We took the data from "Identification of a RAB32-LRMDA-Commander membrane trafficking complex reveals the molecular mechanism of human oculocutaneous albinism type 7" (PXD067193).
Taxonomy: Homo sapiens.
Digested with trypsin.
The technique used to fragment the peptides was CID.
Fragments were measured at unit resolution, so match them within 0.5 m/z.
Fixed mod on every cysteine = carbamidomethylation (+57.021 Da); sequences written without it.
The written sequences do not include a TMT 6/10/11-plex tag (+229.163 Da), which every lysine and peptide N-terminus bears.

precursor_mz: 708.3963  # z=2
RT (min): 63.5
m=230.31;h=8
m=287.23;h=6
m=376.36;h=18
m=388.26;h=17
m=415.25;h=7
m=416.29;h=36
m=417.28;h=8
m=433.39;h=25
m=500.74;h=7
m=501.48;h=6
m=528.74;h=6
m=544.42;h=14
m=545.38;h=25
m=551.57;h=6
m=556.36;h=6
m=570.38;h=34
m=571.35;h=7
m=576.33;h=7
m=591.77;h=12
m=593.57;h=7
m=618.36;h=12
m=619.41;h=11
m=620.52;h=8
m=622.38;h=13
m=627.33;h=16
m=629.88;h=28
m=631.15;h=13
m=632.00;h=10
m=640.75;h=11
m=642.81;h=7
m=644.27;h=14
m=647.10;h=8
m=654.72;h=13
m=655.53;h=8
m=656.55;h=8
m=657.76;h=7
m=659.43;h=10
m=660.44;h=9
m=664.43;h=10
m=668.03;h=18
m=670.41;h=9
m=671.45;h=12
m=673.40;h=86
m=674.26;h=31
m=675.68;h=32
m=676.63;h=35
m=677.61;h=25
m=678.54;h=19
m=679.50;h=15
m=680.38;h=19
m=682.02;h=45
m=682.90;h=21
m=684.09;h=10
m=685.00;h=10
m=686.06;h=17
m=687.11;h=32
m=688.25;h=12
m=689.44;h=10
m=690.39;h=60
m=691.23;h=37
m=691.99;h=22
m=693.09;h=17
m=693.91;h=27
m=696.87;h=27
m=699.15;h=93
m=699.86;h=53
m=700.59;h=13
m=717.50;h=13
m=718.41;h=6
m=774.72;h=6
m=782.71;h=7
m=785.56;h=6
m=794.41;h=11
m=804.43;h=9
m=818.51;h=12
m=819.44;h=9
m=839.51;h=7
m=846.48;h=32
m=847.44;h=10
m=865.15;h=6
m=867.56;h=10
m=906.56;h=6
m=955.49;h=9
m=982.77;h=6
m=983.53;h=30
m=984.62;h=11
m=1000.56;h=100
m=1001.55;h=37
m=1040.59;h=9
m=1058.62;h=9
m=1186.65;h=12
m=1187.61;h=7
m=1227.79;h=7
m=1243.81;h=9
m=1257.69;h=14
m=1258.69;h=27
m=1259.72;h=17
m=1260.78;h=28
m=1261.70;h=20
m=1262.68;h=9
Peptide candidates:
1. GEPWFHGK (prob. 0.98)
Modified residues: only the fixed ones
Formula: C62[13C]8H100N14[15N]2O15
Theoretical neutral mass: 1414.7763 Da
Error: +1.2 ppm
Matched intensity: 30%
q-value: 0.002
Organism: Homo sapiens
Neutral mass: 1414.778 Da
Order not shown by the fragments: P3-W4
Labelled peaks:
  376.36 y1 +K
  433.39 y2 +G
  570.38 y3 +H
  717.50 y4 +F
  1000.56 y6 +PW
  500.74 y6++
  287.23 b1 +G
  416.29 b2 +E
  846.48 b5 +PWF
  983.53 b6 +H
  1040.59 b7 +G
  415.25 y2-H2O
  556.36 y7-H2O++
  388.26 a2
  671.45 a4
  818.51 a5
  955.49 a6
  699.15 prec-H2O++
  417.28 b2 isotope
  571.35 y3 isotope
  718.41 y4 isotope
  847.44 b5 isotope
  984.62 b6 isotope
  1001.55 y6 isotope